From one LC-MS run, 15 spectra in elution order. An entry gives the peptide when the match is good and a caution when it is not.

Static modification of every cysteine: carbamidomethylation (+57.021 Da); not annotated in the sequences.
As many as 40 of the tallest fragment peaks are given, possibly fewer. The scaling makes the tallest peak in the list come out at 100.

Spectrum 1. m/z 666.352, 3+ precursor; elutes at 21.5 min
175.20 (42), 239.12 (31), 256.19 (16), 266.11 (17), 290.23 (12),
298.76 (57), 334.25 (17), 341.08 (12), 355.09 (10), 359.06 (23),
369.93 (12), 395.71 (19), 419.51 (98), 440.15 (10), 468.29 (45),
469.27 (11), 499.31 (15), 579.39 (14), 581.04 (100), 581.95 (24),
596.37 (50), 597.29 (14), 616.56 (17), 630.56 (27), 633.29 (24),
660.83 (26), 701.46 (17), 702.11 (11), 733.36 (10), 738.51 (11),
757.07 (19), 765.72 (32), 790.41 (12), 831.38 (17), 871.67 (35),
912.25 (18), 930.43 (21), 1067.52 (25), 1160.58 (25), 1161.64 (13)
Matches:
#1 VRPDQHGPSADVAAPPARR (firm)
Molecular formula: C84H137N31O26 | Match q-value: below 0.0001 | Order not shown by the fragments: V1-R2, P3-D4, Q5-H6, P8-D11, A14-P15, P16-R18
Peak labels: 581.04 = b11++; 419.51 = y8++; 298.76 = b5++ or y5++; 596.37 = y5 or b5; 468.29 = b4; 175.20 = y1; 871.67 = y17++; 765.72 = y15++; 239.12 = b2-NH3; 630.56 = b12++; 1160.58 = b11; 633.29 = y13++ or y18+++; 395.71 = b7++; 912.25 = b18++; 334.25 = y6++; 701.46 = y14++ or b14++; 256.19 = b2; 499.31 = y4; 579.39 = y5-NH3 or b5-NH3; 1161.64 = b11 isotope; 790.41 = b7; 369.93 = y7++; 469.27 = b4 isotope; 738.51 = y7; 733.36 = b6

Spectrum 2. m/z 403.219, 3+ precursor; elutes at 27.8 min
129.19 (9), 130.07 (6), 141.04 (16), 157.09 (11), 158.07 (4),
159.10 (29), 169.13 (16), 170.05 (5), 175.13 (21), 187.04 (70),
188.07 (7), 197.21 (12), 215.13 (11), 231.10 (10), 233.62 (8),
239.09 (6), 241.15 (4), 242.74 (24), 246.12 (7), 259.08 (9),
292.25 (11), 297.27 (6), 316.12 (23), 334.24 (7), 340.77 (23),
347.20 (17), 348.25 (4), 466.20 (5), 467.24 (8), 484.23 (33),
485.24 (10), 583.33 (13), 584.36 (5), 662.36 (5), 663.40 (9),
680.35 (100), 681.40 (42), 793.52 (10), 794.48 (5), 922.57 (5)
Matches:
#1 VGEELPVHTAR (firm)
Molecular formula: C52H86N16O17 | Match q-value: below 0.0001 | Species: Mycolicibacterium smegmatis | Order not shown by the fragments: V1-G2
Peak labels: 680.35 = y6; 681.40 = y6 isotope; 484.23 = y4; 242.74 = y4++; 340.77 = y6++; 175.13 = y1; 347.20 = y3; 583.33 = y5; 157.09 = b2; 292.25 = y5++; 485.24 = y4 isotope; 793.52 = y7; 663.40 = y6-NH3; 129.19 = a2; 467.24 = y4-NH3; 246.12 = y2; 466.20 = y4-H2O; 662.36 = y6-H2O; 922.57 = y8; 794.48 = y7 isotope; 584.36 = y5 isotope

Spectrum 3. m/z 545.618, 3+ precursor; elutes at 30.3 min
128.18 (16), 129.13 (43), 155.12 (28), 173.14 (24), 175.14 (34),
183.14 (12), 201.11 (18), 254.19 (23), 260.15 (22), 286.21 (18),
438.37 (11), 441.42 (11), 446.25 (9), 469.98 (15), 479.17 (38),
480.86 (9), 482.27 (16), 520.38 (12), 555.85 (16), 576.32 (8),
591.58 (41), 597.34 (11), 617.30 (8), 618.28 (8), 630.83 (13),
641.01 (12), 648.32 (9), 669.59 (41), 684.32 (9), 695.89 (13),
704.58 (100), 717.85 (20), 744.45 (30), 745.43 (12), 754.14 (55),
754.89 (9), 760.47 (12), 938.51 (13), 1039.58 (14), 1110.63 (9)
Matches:
#1 VTPGVAATGHFDAVHR (firm)
Molecular formula: C72H111N23O21 | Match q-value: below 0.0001 | Species: Mycolicibacterium smegmatis | Order not shown by the fragments: V1-T2, A13-H15
Peak labels: 669.59 = y13++; 591.58 = y11++; 479.17 = y14+++; 175.14 = y1; 744.45 = y6; 173.14 = a2; 717.85 = y14++; 201.11 = b2; 555.85 = y10++; 482.27 = y4; 469.98 = y8++; 1039.58 = y9; 938.51 = y8; 183.14 = b2-H2O; 520.38 = y9++; 745.43 = y6 isotope; 641.01 = y12++; 441.42 = y7++; 597.34 = y5; 1110.63 = y10; 446.25 = b10++

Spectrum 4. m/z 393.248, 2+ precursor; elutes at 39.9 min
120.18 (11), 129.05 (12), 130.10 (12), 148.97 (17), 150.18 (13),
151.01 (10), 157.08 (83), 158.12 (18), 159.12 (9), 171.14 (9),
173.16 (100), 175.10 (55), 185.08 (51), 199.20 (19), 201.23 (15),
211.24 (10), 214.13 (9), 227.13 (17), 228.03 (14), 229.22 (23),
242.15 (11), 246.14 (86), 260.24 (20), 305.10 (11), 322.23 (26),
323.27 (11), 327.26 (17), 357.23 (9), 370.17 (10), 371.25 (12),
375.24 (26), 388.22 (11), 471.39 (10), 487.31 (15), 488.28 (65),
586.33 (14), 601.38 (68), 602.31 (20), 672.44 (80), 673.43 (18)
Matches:
#1 IAILEAR (firm)
Molecular formula: C35H64N10O10 | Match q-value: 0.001 | Order not shown by the fragments: none
Peak labels: 246.14 = y2; 157.08 = a2; 672.44 = y6; 601.38 = y5; 488.28 = y4; 175.10 = y1; 185.08 = b2; 375.24 = y3; 602.31 = y5 isotope; 673.43 = y6 isotope; 357.23 = y3-H2O

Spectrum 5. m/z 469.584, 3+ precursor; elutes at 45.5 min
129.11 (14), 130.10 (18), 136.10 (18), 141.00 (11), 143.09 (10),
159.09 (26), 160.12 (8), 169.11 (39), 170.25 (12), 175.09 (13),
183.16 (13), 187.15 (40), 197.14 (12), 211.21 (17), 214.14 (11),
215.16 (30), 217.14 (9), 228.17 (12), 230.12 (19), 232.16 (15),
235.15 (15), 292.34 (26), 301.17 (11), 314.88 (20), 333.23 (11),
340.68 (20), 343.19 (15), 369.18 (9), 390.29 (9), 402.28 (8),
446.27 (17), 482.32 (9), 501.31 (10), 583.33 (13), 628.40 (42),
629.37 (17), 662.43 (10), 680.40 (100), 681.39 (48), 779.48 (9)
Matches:
#1 VDADGGLVPHLSAR (firm)
Molecular formula: C60H99N19O20 | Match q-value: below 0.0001 | Species: Mycolicibacterium smegmatis | Order not shown by the fragments: V1-D2, A3-L7, S12-A13
Peak labels: 680.40 = y6; 681.39 = y6 isotope; 628.40 = b7; 187.15 = a2; 215.16 = b2; 292.34 = y5++ or y8-H2O+++; 340.68 = y6++; 314.88 = b7++; 629.37 = b7 isotope; 446.27 = y4; 583.33 = y5; 175.09 = y1; 228.17 = y2-H2O; 197.14 = b2-H2O; 333.23 = y3; 390.29 = y7++; 779.48 = y7

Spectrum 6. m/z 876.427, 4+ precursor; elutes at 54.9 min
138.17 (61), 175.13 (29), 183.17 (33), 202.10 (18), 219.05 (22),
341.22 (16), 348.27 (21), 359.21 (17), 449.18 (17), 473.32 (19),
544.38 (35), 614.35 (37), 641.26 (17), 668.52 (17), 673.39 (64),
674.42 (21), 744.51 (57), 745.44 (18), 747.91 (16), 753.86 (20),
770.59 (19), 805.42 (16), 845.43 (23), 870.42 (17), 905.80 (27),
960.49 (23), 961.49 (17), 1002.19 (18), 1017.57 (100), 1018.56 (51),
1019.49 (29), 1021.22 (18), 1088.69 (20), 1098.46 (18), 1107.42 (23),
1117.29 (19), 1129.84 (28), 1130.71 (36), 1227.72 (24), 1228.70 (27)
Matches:
#1 AM[Oxidation]ETAGLDPKDIDHVNAHATATPIGDTAEANALR (good)
Molecular formula: C146H236N44O54S | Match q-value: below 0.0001 | Species: Mycolicibacterium smegmatis | Order not shown by the fragments: A1-M2, A5-D8, P9-A19, T20-T22, A32-L33
Peak labels: 1017.57 = y10; 673.39 = y6; 744.51 = y7; 1018.56 = y10 isotope; 614.35 = y12++; 1130.71 = y11; 544.38 = y5; 175.13 = y1; 1227.72 = y12; 960.49 = y9; 845.43 = y8; 219.05 = b2; 674.42 = y6 isotope; 348.27 = b3; 473.32 = y4; 202.10 = b2-NH3; 1002.19 = b19++; 745.44 = y7 isotope; 668.52 = b19+++; 359.21 = y3; 961.49 = y9 isotope; 449.18 = b4; 805.42 = b8; 341.22 = y3-H2O

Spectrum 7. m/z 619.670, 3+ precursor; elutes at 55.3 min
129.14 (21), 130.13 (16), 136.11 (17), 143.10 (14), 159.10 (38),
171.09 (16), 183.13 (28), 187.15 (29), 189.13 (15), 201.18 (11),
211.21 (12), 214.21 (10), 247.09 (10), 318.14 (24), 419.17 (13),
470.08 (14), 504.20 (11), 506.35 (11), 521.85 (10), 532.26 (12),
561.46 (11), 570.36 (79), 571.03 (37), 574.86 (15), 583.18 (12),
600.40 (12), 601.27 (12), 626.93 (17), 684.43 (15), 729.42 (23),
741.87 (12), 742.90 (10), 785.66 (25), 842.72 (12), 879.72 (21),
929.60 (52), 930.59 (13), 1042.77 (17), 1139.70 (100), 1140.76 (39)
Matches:
#1 VSTSDDLPISLERPVTK (firm)
Molecular formula: C80H137N21O29 | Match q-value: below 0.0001 | Species: Mycolicibacterium smegmatis | Order not shown by the fragments: S10-L11, R13-K17
Peak labels: 1139.70 = y10; 570.36 = y10++; 929.60 = y8; 1140.76 = y10 isotope; 159.10 = a2; 187.15 = b2; 785.66 = y14++; 729.42 = y6; 129.14 = y1-H2O; 879.72 = y16++; 1042.77 = y9; 626.93 = y11++; 684.43 = y12++; 930.59 = y8 isotope; 741.87 = y13++; 600.40 = y5; 561.46 = y10-H2O++; 521.85 = y9++

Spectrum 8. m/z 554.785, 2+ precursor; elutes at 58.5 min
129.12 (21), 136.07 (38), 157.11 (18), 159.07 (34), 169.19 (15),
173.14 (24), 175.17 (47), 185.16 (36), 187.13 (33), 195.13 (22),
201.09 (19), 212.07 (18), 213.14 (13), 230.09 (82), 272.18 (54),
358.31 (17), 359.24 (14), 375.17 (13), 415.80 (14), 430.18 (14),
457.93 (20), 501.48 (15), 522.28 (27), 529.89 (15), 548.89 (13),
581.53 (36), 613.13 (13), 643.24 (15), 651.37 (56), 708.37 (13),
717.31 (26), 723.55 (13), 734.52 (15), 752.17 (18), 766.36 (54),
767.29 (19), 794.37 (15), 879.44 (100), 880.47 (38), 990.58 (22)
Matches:
#1 TQLDEFSLR (firm)
Molecular formula: C48H77N13O17 | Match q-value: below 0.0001 | Species: Mycolicibacterium smegmatis | Order not shown by the fragments: T1-Q2, S7-L8
Peak labels: 879.44 = y7; 230.09 = b2; 651.37 = y5; 766.36 = y6; 175.17 = y1; 880.47 = y7 isotope; 522.28 = y4; 717.31 = b6-NH3; 767.29 = y6 isotope; 212.07 = b2-H2O; 157.11 = y1-H2O; 430.18 = a4; 375.17 = y3

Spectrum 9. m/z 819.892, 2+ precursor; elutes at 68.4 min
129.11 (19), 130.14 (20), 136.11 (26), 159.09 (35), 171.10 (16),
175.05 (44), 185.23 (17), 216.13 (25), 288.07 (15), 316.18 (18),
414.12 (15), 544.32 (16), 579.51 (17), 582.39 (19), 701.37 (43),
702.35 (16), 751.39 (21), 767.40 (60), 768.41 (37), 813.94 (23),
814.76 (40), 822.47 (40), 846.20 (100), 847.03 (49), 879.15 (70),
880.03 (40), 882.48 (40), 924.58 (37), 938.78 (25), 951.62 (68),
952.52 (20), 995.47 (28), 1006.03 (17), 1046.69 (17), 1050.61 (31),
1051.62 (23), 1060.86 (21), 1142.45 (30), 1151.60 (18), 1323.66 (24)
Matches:
#1 WEDGTVEAATAAYVR (firm)
Molecular formula: C72H107N19O25 | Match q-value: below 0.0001 | Species: Mycolicibacterium smegmatis | Order not shown by the fragments: W1-E2, D3-G4, A9-T10, A11-V14
Peak labels: 951.62 = y9; 175.05 = y1; 822.47 = y8; 1050.61 = y10; 136.11 = Y immonium; 1323.66 = y13; 1051.62 = y10 isotope; 751.39 = y7; 952.52 = y9 isotope; 316.18 = b2; 1151.60 = y11; 579.51 = y5; 414.12 = b3-NH3; 288.07 = a2

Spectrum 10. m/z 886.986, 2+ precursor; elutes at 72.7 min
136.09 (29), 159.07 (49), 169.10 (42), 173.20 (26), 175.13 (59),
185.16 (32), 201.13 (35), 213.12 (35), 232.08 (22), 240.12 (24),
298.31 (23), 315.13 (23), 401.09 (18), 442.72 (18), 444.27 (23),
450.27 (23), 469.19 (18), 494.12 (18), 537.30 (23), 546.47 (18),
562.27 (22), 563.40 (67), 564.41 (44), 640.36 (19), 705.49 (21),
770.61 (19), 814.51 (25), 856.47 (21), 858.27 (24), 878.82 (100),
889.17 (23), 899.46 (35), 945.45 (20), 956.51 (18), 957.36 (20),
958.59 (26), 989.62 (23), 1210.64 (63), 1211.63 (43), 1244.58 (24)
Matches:
#1 RTGEVLSVPVGDAFLGR (good)
Molecular formula: C78H129N23O24 | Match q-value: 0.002 | Species: Mycolicibacterium smegmatis | Order not shown by the fragments: R1-G3, V5-D12, A13-L15
Peak labels: 878.82 = precursor-NH3++; 563.40 = y5; 1210.64 = b12; 175.13 = y1; 1211.63 = b12 isotope; 814.51 = a8; 240.12 = b2-H2O; 298.31 = b3-NH3; 444.27 = b4; 315.13 = b3; 232.08 = y2

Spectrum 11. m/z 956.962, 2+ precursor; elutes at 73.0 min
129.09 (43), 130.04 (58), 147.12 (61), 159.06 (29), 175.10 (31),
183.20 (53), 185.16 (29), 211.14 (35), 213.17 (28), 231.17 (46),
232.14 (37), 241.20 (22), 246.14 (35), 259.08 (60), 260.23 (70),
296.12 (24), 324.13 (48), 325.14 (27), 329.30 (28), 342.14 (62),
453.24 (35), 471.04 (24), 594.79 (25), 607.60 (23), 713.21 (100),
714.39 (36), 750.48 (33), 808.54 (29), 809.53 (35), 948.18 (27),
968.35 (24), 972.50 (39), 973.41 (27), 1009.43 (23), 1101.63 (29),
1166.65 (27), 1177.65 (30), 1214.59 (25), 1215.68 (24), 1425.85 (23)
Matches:
#1 EETEPLLEYYRDDLK (firm)
Molecular formula: C85H129N19O31 | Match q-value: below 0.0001 | Species: Mycolicibacterium smegmatis | Order not shown by the fragments: T3-E4, P5-L6, Y10-D13
Peak labels: 713.21 = y11++; 260.23 = y2; 342.14 = b3-H2O; 147.12 = y1; 259.08 = b2; 231.17 = a2; 129.09 = y1-H2O; 972.50 = y7; 809.53 = y6; 1101.63 = y8; 973.41 = y7 isotope; 948.18 = precursor-H2O++; 1214.59 = y9; 471.04 = b4-H2O; 1215.68 = y9 isotope; 241.20 = b2-H2O

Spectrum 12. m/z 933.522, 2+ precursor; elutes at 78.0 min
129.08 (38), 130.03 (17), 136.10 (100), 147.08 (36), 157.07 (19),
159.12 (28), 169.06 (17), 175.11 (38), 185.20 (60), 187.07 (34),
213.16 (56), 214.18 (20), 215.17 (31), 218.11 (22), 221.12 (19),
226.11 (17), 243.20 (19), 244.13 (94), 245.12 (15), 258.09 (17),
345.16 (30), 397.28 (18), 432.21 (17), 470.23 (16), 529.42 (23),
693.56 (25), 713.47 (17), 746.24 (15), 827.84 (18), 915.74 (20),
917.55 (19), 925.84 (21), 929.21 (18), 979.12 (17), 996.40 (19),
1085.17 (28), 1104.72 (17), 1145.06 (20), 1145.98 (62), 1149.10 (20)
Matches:
#1 VLYSSVNFKDALALTPK (good)
Molecular formula: C87H140N20O25 | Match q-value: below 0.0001 | Species: Mycolicibacterium smegmatis | Order not shown by the fragments: V1-L2, Y3-D10, A11-L12, A13-L14
Peak labels: 136.10 = Y immonium; 244.13 = y2; 185.20 = a2; 213.16 = b2; 129.08 = y1-H2O; 147.08 = y1; 345.16 = y3; 693.56 = y13-H2O++; 529.42 = y5; 713.47 = y7; 226.11 = y2-H2O; 746.24 = b7-NH3 or y14++

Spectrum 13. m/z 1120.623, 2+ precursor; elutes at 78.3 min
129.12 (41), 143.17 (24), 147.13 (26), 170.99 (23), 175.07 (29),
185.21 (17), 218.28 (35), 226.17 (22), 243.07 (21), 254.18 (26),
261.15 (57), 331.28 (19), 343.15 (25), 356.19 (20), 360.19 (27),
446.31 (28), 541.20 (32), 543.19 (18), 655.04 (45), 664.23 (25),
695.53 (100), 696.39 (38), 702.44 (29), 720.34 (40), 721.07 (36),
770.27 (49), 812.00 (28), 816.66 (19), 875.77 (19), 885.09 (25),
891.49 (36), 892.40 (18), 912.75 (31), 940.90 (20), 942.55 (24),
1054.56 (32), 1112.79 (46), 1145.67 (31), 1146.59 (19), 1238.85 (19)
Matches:
#1 RPLVNDPVYGSQLVTQLVNK (firm)
Molecular formula: C100H166N28O30 | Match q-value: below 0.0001 | Species: Mycolicibacterium smegmatis | Order not shown by the fragments: R1-P2, L3-D6, P7-V8, G10-L13, T15-L17
Peak labels: 695.53 = b6; 261.15 = y2; 129.12 = a1 or y1-H2O; 720.34 = b13++; 696.39 = b6 isotope; 891.49 = b8; 1054.56 = b9; 702.44 = y6; 360.19 = y3; 147.13 = y1; 254.18 = b2; 343.15 = y3-NH3; 226.17 = a2; 243.07 = y2-H2O; 892.40 = b8 isotope

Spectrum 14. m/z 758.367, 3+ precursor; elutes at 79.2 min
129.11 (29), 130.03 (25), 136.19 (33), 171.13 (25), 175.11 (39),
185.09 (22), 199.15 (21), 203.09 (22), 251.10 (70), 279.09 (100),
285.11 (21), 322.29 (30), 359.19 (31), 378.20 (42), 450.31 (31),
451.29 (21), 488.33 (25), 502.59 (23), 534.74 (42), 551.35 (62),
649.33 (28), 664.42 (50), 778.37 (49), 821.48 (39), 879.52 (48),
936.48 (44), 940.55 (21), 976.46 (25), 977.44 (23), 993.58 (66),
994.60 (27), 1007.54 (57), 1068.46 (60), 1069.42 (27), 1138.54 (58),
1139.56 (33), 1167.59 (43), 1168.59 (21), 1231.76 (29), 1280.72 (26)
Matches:
#1 M[Oxidation]TEERFEEVINTNLTGAFR (firm)
Molecular formula: C97H153N27O34S | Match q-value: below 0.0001 | Species: Mycolicibacterium smegmatis | Order not shown by the fragments: M1-E3, E4-E8, G16-A17
Peak labels: 993.58 = y9; 551.35 = y5; 1068.46 = b8; 664.42 = y6; 778.37 = y7; 879.52 = y8; 1167.59 = b9; 534.74 = b8++; 378.20 = b3; 175.11 = y1; 450.31 = y4; 322.29 = y2; 994.60 = y9 isotope; 1069.42 = b8 isotope; 1280.72 = b10; 976.46 = b17++; 488.33 = y9-H2O++; 1168.59 = b9 isotope

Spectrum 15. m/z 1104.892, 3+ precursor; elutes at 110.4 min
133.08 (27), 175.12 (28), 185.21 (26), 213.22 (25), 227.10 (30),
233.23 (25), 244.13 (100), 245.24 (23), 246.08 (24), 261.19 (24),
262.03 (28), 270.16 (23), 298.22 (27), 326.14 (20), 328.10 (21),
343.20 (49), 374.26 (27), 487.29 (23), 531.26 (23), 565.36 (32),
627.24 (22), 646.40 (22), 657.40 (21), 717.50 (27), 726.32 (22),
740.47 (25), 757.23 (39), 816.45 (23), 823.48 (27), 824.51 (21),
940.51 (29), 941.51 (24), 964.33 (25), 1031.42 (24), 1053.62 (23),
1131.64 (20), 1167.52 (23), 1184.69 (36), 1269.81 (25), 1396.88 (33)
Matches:
#1 TACQVINPATEQVLTTVELLDEAAVDDAVAR (tentative)
Peak labels: 175.12 = y1; 246.08 = y2; 816.45 = y8; 531.26 = y5; 1167.52 = b11-H2O; 646.40 = y6; 657.40 = b12++; 328.10 = y3-NH3; 1131.64 = y11

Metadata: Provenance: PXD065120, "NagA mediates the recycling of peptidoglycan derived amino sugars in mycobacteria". Sample source (organism): Mycolicibacterium smegmatis. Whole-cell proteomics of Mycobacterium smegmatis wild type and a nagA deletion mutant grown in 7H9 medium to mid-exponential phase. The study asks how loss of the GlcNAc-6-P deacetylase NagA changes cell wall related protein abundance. Sample details: material: whole cells; medium: Middlebrook 7H9; time: mid-exponential phase (OD600 0.8); genotype: wild type. The digestion used trypsin. The instrument used was Orbitrap Fusion. Fragments were measured at unit resolution, so match them within 0.5 m/z.